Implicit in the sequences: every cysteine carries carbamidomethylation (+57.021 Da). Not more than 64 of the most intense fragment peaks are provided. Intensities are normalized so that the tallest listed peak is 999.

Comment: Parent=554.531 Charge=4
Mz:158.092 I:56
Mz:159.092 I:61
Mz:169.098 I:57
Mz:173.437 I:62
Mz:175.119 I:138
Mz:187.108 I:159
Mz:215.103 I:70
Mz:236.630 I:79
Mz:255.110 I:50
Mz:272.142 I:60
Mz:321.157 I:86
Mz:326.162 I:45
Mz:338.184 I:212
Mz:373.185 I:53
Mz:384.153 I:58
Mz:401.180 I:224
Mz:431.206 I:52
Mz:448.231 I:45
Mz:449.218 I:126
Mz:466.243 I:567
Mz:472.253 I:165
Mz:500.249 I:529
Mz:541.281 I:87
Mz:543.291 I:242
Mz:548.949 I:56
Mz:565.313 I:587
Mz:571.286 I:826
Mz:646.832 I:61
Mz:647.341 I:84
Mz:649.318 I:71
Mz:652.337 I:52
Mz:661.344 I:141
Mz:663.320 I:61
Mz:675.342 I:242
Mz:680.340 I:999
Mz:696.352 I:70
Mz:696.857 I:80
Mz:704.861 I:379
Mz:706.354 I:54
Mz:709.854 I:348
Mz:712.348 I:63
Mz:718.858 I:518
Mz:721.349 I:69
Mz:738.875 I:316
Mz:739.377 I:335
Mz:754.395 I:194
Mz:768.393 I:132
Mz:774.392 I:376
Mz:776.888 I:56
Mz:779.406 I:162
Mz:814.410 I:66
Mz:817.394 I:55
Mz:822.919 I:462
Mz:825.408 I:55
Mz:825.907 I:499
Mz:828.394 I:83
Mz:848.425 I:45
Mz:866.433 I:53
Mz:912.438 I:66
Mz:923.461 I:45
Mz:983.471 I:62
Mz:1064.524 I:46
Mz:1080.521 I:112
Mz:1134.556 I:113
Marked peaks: 158.09 -> y1-NH3, 159.09 -> imm. W, 169.10 -> int(AP), 175.12 -> y1, 187.11 -> int(SV), 215.10 -> int(VD), 255.11 -> b2-NH3, 321.16 -> y2-NH3, 326.16 -> b6-NH3^2+, 338.18 -> y2, 373.19 -> a3, 384.15 -> b3-NH3, 401.18 -> b3, 448.23 -> y3-H2O, 449.22 -> y3-NH3, 466.24 -> y3, 472.25 -> a4, 500.25 -> b4, 541.28 -> b9^2+, 543.29 -> a5, 548.95 -> y14^3+, 565.31 -> y4, 571.29 -> b5, 646.83 -> b11^2+, 675.34 -> b12^2+, 680.34 -> y5, 709.85 -> b13-H2O^2+, 718.86 -> b13^2+, 738.88 -> y12^2+, 739.38 -> b7, 768.39 -> b14^2+, 774.39 -> y13^2+, 779.41 -> y6, 814.41 -> y14-NH3^2+, 817.39 -> b15-NH3^2+, 822.92 -> y14^2+, 825.91 -> b15^2+, 848.43 -> y7-H2O, 866.43 -> y7, 923.46 -> y8, 1064.52 -> b9-NH3, 1134.56 -> y10
Call: DREVAPAWRPNGSVDVQYR
Chance of being right: 0.99
Theoretical neutral mass: 2214.0930 Da | Intensity explained: 82% | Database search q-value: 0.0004 | Organism: Fusobacterium nucleatum | Stretches of unproven order: D1-E3, W8-R9, P10-N11

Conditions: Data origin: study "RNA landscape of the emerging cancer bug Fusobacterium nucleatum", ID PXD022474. Taxonomy: Fusobacterium nucleatum subsp. nucleatum ATCC 23726. The protease here was trypsin. The instrument in this experiment was Orbitrap Fusion; ions were fragmented by HCD.